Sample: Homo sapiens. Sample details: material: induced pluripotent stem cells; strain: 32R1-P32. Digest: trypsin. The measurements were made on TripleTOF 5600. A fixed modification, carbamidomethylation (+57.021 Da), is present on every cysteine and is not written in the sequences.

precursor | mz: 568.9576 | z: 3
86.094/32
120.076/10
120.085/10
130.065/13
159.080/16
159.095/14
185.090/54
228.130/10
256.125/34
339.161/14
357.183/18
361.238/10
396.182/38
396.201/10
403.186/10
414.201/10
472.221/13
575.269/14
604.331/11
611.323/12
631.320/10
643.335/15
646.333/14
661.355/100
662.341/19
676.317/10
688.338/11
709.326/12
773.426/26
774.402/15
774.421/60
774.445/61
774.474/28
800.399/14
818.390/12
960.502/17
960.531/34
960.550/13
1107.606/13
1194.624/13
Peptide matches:
- [+42.0106]-AAATGPSFWLGNETLK: 99%
PTMs: acetylation on the N-terminus; Chemical formula: C78H117N19O24; Monoisotopic mass: 1703.8519 Da; Precursor mass error: -0.5 ppm; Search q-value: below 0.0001; From protein: Xaa-Pro dipeptidase (PEPD, P12955); Position in protein: 2-17; Protein's organism: Homo sapiens; Stretches of unproven order: A1-A2, S7-F8, N12-E13, T14-K16
Fragment annotation:
86.094	imm. L/I
185.090	b2
228.130	a3
256.125	b3
339.161	b4-H2O
357.183	b4
361.238	y3
396.182	b5-H2O
414.201	b5
604.331	y5
631.320	int(PSFWL)
643.335	y6-H2O
646.333	y11++
661.355	y6
774.445	y7
960.502	y8
1194.624	y10